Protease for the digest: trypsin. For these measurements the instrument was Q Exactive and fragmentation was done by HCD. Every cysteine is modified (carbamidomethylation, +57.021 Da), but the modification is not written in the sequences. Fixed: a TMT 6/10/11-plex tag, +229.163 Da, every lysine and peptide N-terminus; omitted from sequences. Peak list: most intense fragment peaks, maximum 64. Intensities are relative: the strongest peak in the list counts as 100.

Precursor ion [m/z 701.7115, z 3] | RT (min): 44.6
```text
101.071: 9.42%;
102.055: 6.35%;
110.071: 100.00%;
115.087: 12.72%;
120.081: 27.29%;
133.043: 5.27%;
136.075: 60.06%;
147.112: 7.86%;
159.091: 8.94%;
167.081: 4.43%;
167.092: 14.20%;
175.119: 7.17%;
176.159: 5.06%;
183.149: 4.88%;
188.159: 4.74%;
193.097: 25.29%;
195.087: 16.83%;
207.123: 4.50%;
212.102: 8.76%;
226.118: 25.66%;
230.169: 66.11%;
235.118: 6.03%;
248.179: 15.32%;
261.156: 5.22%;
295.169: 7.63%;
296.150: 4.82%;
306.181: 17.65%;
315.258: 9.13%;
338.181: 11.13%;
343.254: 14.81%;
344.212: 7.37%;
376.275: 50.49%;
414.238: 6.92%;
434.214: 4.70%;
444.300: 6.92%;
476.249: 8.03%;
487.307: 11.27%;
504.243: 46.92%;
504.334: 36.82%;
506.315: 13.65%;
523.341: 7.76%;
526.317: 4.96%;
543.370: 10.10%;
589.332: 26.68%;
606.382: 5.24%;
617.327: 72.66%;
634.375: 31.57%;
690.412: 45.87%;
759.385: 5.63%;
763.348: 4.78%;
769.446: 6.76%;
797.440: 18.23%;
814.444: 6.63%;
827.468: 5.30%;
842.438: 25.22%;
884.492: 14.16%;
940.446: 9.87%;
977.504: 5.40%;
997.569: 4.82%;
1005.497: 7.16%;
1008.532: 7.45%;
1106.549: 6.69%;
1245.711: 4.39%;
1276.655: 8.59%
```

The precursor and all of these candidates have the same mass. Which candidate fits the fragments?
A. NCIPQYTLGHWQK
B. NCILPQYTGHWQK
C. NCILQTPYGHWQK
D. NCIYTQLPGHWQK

A
Matched b and y fragment ions: 14 for A, 10 for B, 10 for C and 10 for D.

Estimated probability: 99%
Labelled peaks: 376.28 = y1, 504.33 = y2, 690.41 = y3, 827.47 = y4, 414.24 = y4^2, 884.49 = y5, 997.57 = y6, 344.21 = b1, 504.24 = b2, 617.33 = b3, 842.44 = b5, 1005.50 = b6, 1106.55 = b7, 1276.66 = b9, 487.31 = y2-NH3, 476.25 = a2, 589.33 = a3, 814.44 = a5, 977.50 = a6, 167.09 = GH-CO internal, 195.09 = GH internal, 226.12 = PQ internal, 101.07 = immonium Q, 110.07 = immonium H, 133.04 = immonium C(cam), 136.08 = immonium Y, 159.09 = immonium W, 230.17 = cleaved tag